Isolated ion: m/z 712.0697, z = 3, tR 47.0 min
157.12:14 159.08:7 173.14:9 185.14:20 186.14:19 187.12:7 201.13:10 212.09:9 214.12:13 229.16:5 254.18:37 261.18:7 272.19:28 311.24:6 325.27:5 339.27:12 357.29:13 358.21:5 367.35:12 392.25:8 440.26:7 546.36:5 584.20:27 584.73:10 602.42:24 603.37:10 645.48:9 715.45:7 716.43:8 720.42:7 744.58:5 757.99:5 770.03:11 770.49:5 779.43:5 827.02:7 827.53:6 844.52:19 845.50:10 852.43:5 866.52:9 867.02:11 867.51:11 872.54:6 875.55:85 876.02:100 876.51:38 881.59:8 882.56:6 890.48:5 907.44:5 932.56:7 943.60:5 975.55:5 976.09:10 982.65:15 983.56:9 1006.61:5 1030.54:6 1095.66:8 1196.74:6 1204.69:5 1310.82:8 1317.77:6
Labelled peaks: 546.36 (y5), 645.48 (y6 +V), 744.58 (y7 +V), 881.59 (y8 +H), 982.65 (y9 +T), 1095.66 (y10 +I), 1196.74 (y11 +T), 1310.82 (y12 +N), 720.42 (y13++ +E), 770.03 (y14++ +V), 827.02 (y15++ +N), 875.55 (y16++ +P), 584.20 (y16+++), 975.55 (y18++ +SI), 185.14 (b2 +LA), 272.19 (b3 +S), 201.13 (y2-NH3), 866.52 (y16-H2O++), 254.18 (b3-H2O), 367.35 (b4-H2O), 157.12 (a2), 357.29 (a4), 983.56 (y9 13C)
Putative IDs:
1) LASIPNVENTITHVVLNTAK [0.99]
Elemental formula: C94H160N26O30
Precursor mass error: +3.7 ppm
Intensity explained: 44%
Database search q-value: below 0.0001
Protein match: Transcriptional regulator, AsnC family (Nmar_0738, A9A4E5)
Location: 122-141
Observed mass: 2133.187 Da

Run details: Organism: Nitrosopumilus maritimus SCM1. Proteins were digested with trypsin. MS used: Orbitrap Fusion. MS2 resolution: low (0.5 m/z tolerance).